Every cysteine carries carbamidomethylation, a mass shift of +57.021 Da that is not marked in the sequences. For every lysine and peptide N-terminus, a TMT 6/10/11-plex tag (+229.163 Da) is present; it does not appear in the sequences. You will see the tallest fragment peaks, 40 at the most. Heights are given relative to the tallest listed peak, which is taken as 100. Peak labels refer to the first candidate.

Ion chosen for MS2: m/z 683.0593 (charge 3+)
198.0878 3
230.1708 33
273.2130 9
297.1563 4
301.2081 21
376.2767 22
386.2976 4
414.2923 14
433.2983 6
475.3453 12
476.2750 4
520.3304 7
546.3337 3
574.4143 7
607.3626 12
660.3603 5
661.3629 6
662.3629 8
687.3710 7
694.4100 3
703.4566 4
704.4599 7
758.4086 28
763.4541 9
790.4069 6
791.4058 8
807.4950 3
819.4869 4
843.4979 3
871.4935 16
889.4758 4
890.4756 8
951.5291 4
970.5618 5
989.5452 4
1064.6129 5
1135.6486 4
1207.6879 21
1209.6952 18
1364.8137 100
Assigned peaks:
y1	376.2767
y2	433.2983
y3	520.3304
y4	607.3626
y6	763.4541
b2	476.2750
b4	687.3710
b5	758.4086
b6	871.4935
b7	970.5618
b5-CH4SO	694.4100
b6-CH4SO	807.4950
a6	843.4979
tag ion	230.1708
Plausible peptides:
1. VM[+15.9949]PNAIVQSVGVSSGK: 0.99
Mass error: +0.6 ppm; Intensity explained: 35%; Taxon: Homo sapiens; Residues the ladder does not order: V1-M2, P3-N4, Q8-V10, G11-V12

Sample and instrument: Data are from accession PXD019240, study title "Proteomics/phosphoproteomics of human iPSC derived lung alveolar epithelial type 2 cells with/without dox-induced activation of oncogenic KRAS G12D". Species sampled: Homo sapiens. Experimental condition: strain: iPSC line with NKX2-1 GFP and SFTPC tdTomato reporters; material: iPSC-derived alveolar epithelial type 2 cells; genotype: doxycycline-inducible KRAS G12D in AAVS1; extract: whole proteome; tmt mix: doxycycline vs vehicle. The peptides result from digestion with trypsin. The mass spectrometer used for acquisition was Q Exactive HF-X. Peaks come from MaxQuant's processed lists, in which most multiply charged fragments are given as 1+.